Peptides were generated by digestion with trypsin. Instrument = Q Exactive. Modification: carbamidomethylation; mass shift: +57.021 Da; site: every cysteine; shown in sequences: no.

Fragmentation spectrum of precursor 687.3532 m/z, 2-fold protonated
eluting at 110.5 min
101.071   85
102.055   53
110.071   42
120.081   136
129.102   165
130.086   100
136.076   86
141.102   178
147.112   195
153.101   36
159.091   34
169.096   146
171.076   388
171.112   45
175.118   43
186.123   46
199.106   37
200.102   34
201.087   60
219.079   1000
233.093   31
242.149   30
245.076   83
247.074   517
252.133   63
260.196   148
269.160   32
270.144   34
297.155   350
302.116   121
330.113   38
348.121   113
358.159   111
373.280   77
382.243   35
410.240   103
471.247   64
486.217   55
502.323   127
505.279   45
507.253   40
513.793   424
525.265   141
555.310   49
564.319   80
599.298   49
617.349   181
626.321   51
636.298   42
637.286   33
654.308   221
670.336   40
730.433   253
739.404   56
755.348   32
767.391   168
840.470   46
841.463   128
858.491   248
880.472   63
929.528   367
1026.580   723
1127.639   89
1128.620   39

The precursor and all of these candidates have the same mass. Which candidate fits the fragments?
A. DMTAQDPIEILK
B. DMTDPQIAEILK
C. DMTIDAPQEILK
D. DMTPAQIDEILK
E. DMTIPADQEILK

D. Matched ions (b and y): 10 for A, 10 for B, 10 for C, 13 for D and 10 for E.

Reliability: 0.99
Explained peaks: 147.11 [y1], 260.20 [y2], 373.28 [y3], 502.32 [y4], 617.35 [y5], 730.43 [y6], 858.49 [y7], 929.53 [y8], 1026.58 [y9], 513.79 [y9++], 564.32 [y10++], 247.07 [b2], 348.12 [b3], 129.10 [y1-H2O], 130.09 [y1-NH3], 841.46 [y7-NH3], 505.28 [y9-NH3++], 555.31 [y10-H2O++], 330.11 [b3-H2O], 219.08 [a2], 141.10 [PA-CO internal], 169.10 [PA internal], 171.11 [TP-CO internal], 199.11 [TP internal], 200.10 [AQ internal], 233.09 [MT internal], 242.15 [QI internal], 245.08 [DE internal], 252.13 [TPA-H2O internal], 270.14 [TPA internal], 297.16 [PAQ internal], 358.16 [IDE internal], 410.24 [PAQI internal], 471.25 [IDEI internal], 486.22 [QIDE internal], 525.27 [PAQID internal], 654.31 [PAQIDE internal], 101.07 [imm(Q)], 102.06 [imm(E)]